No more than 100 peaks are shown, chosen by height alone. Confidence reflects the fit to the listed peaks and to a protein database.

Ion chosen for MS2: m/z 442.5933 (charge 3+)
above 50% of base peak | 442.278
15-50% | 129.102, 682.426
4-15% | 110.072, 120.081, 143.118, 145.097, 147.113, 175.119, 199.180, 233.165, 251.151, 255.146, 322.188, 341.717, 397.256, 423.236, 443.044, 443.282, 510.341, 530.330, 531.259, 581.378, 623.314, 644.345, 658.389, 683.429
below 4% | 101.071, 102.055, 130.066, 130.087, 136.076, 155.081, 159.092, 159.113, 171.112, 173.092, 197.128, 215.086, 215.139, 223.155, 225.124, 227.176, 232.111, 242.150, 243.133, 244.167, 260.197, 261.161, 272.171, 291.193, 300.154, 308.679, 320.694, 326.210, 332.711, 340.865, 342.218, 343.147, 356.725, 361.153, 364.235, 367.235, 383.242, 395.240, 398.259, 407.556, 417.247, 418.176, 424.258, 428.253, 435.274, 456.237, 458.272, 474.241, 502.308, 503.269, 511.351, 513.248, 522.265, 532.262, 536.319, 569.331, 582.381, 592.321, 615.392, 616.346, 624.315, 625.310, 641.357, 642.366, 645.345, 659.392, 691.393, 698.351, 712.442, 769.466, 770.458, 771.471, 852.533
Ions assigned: 147.113 (y1 +K), 260.197 (y2 +I), 397.256 (y3 +H), 510.341 (y4 +L), 581.378 (y5 +A), 291.193 (y5++), 682.426 (y6 +T), 341.717 (y6++), 852.533 (y8 +GI), 232.111 (b2 +CK), 361.153 (b3 +E), 474.241 (b4 +L), 531.259 (b5 +G), 644.345 (b6 +I), 129.102 (y1-H2O), 130.087 (y1-NH3), 332.711 (y6-H2O++), 215.086 (b2-NH3), 343.147 (b3-H2O), 513.248 (b5-H2O), 503.269 (a5), 616.346 (a6), 300.154 (internal ELG), 322.188 (internal ALH), 364.235 (internal LHI), 423.236 (internal TALH), 428.253 (internal KELG), 435.274 (internal ALHI), 102.055 (imm. E), 110.072 (imm. H), 342.218 (y6++ iso1), 398.259 (y3 iso1), 532.262 (b5 iso1), 582.381 (y5 iso1), 645.345 (b6 iso1), 683.429 (y6 iso1)
Sequence: CKELGITALHIK [0.99]
Precursor error: +3.3 ppm
Observed mass: 1324.758 Da
Order taken from the database: C1-K2

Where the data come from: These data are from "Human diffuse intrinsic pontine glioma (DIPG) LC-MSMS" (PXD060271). The sample was obtained from Homo sapiens. The peptides result from digestion with trypsin. Acquisition: HCD on Q Exactive HF.